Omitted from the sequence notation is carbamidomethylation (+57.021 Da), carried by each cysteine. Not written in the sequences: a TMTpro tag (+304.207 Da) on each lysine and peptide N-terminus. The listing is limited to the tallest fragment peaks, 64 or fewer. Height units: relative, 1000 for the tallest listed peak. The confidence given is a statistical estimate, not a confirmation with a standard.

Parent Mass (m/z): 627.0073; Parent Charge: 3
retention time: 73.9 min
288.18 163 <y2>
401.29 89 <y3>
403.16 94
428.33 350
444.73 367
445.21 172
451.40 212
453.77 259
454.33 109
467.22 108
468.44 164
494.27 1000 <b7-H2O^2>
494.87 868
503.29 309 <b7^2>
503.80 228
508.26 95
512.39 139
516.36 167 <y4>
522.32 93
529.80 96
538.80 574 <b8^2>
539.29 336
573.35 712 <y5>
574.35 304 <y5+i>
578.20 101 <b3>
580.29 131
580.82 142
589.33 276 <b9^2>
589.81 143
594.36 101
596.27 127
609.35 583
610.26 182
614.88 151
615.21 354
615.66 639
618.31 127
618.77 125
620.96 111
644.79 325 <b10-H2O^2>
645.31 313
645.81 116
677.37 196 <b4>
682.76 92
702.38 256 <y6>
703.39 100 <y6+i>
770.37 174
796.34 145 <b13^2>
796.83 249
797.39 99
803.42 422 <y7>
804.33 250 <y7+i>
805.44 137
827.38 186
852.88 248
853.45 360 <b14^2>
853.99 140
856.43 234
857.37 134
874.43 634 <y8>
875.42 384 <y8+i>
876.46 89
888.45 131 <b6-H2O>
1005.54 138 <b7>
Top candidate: DASVQTVATEGDLLR - 99%
Mods: only the fixed ones
Elemental formula: C73[13C]7H136N20[15N]2O29
Calculated monoisotopic mass: 1878.0019 Da
Precursor mass error: -1.0 ppm
Explained intensity: 44%
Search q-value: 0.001
Organism: Homo sapiens
Neutral mass: 1878.000 Da
Stretches of unproven order: D1-S3, Q5-V7

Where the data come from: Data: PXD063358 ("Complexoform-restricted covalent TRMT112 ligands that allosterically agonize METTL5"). Material from Homo sapiens was analysed. Conditions of this sample: strain: Ramos; material: cells; extract: streptavidin enrichment of probe-labelled proteins (protein-directed ABPP); method: TMT multiplex, MS3, Orbitrap; multiplexed conditions: DMSO or competitors FWG-1A, FWG-1B, FWG-2A, FWG-2B (50 µM, 3 h) followed by alkyne probes FWG-3A, FWG-3B, FWG-4A, FWG-4B (10 µM, 1 h); fraction: 04. The digestion used trypsin. Tandem mass spectra were obtained by CID. Fragments were measured at unit resolution, so match them within 0.5 m/z.